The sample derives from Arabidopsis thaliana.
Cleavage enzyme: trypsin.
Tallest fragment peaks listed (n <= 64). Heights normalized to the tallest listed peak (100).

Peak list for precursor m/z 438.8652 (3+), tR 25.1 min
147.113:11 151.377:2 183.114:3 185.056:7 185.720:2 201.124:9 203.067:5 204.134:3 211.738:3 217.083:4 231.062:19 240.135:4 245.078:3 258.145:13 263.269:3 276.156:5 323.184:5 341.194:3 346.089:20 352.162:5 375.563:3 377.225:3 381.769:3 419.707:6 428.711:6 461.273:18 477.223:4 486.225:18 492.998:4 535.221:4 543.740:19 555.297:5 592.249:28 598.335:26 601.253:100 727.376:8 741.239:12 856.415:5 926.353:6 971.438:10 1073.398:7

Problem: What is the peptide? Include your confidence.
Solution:
1) IDDDEEHGKEK - 0.99

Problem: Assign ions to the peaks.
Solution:
147.113  y1
276.156  y2
461.273  y4
598.335  y5
727.376  y6
856.415  y7
428.711  y7^2
971.438  y8
486.225  y8^2
543.740  y9^2
601.253  y10^2
258.145  y2-18
419.707  y7-18^2
477.223  y8-18^2
535.221  y9-17^2
592.249  y10-18^2
201.124  a2
203.067  internal-DD-28
217.083  internal-DE-28
231.062  internal-DD
245.078  internal-DE
323.184  internal-HGK
346.089  internal-DDD

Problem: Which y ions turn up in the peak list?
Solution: y1, y2, y4, y5, y6, y7, y8, y9 and y10.